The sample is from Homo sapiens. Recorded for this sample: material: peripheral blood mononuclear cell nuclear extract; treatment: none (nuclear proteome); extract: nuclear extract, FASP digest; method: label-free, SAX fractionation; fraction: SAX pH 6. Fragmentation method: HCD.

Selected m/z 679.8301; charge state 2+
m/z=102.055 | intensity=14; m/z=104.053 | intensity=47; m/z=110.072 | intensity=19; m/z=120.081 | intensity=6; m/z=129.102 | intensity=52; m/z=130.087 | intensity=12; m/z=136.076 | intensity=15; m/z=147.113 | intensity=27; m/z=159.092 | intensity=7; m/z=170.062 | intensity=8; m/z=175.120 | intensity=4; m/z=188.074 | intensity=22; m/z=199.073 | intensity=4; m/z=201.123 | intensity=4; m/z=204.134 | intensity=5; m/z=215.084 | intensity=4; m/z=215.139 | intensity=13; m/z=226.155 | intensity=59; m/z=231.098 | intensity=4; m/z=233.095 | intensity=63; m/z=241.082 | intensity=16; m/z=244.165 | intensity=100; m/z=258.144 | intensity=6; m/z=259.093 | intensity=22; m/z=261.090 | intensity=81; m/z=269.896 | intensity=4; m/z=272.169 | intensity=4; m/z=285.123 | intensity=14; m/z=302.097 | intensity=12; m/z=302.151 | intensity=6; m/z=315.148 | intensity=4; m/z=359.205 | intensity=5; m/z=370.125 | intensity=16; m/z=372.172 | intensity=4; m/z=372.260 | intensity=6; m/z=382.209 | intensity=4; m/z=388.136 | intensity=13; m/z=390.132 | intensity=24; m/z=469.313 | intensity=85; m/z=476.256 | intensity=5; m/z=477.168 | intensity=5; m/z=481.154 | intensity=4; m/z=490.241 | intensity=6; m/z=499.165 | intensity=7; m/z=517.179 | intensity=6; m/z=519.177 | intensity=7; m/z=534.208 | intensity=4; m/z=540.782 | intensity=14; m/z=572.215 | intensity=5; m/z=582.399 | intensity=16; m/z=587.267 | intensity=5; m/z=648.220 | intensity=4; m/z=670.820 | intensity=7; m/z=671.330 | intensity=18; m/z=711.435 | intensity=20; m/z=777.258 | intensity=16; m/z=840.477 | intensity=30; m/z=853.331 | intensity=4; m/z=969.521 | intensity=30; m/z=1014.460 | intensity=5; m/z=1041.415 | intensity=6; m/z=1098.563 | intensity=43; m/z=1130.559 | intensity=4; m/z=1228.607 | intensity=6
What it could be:
1. MEEEEEIPKPK (prob. 99%)
Chemical formula: C58H95N13O22S
Calculated monoisotopic mass: 1357.6435 Da
Precursor mass error: +1.6 ppm
Backbone bonds with an ion: 9 of 10
From protein: Eukaryotic peptide chain release factor GTP-binding subunit ERF3A (GSPT1, P15170)
Residues: 51-61
Species: Homo sapiens
Measured neutral mass: 1357.646 Da
Order not fixed by the main ion series: M1-E2
Peak annotations: y1 (147.113), y2 (244.165), y3 (372.260), y4 (469.313), y5 (582.399), y6 (711.435), y7 (840.477), y8 (969.521), y9 (1098.563), b2 (261.090), b3 (390.132), b4 (519.177), b5 (648.220), b6 (777.258), y1-18 (129.102), y1-17 (130.087), y2-18 (226.155), y8-18(2+) (476.256), y9-18(2+) (540.782), a2 (233.095), precursor-18(2+) (670.820), int. EE-28 (231.098), int. EE-18 (241.082), int. EE (259.093), int. EEE-18 (370.125), int. EEE (388.136), int. EEEE (517.179), imm(E) (102.055), imm(M) (104.053)